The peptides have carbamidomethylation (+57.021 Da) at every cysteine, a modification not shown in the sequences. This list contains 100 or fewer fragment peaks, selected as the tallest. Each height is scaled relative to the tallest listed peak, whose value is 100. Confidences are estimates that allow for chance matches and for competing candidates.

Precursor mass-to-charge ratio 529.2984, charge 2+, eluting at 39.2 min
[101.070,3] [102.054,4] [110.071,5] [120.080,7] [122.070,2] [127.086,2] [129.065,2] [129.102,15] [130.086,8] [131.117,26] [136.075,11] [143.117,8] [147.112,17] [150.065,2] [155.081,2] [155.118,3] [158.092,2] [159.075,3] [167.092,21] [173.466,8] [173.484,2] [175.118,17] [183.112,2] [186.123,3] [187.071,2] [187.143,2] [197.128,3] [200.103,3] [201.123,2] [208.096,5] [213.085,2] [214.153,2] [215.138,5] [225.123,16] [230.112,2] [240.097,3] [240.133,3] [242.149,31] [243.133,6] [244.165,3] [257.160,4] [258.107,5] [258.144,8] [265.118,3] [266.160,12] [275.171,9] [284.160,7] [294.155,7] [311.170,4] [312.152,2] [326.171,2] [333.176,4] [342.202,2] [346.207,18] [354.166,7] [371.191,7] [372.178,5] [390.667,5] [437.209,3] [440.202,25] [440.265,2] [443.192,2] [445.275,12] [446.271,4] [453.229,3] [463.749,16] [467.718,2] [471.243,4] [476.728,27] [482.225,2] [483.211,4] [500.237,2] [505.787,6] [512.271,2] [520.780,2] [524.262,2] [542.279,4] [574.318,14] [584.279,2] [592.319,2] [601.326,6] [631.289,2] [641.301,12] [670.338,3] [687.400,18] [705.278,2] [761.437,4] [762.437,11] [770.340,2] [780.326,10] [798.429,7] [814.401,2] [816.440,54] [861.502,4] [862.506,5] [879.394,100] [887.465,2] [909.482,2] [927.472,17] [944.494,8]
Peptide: LQELEVAQK, confident, 99%
Molecular formula: C46H80N12O16
Theoretical neutral mass: 1056.5815 Da
Precursor mass error: +0.7 ppm
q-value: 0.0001
Residues whose order the peaks leave open: none
Peak identities:
147.112 → y1
275.171 → y2
346.207 → y3
445.275 → y4
574.318 → y5
687.400 → y6
816.440 → y7
944.494 → y8
242.149 → b2
371.191 → b3
129.102 → y1-H2O
130.086 → y1-NH3
257.160 → y2-H2O
258.144 → y2-NH3
798.429 → y7-H2O
927.472 → y8-NH3
463.749 → y8-H2O 2+
225.123 → b2-NH3
354.166 → b3-NH3
214.153 → a2
520.780 → prec-NH3 2+
342.202 → int(LEV)
372.178 → int(ELE)
471.243 → int(ELEV)
101.070 → imm(Q)
102.054 → imm(E)

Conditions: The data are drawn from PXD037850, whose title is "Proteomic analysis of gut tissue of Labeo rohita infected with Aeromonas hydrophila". Sampled organism(s): Labeo rohita. The sample: material: intestine tissue; treatment: vehicle (PBS injection); time: 48 hours post infection. For digestion, trypsin was used. The instrument in this experiment was Orbitrap Fusion; ions were fragmented by HCD.